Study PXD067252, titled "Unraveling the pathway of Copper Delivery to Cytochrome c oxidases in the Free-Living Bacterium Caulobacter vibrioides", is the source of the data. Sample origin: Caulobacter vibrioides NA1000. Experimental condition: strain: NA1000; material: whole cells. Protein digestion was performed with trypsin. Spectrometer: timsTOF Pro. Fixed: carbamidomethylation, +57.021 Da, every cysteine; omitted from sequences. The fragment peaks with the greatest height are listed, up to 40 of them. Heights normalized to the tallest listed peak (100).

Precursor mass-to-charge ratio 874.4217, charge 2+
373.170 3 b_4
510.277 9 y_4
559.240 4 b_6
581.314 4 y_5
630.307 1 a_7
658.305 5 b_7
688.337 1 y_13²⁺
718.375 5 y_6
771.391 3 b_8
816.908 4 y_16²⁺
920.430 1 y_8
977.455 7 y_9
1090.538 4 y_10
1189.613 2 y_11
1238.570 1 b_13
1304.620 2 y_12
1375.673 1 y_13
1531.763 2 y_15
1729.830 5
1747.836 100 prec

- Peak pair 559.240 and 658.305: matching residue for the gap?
  gap=99.065; residue=valine (V); residue mass=99.068

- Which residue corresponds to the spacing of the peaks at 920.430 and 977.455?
  Gap 57.025: glycine (G), residue mass 57.021.

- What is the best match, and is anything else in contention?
  1. DTGVADVIGSDHAPHTR	99%

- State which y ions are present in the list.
  y4, y5, y6, y8, y9, y10, y11, y12, y13, y15 and y16.

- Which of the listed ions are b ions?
  b4, b6, b7, b8 and b13.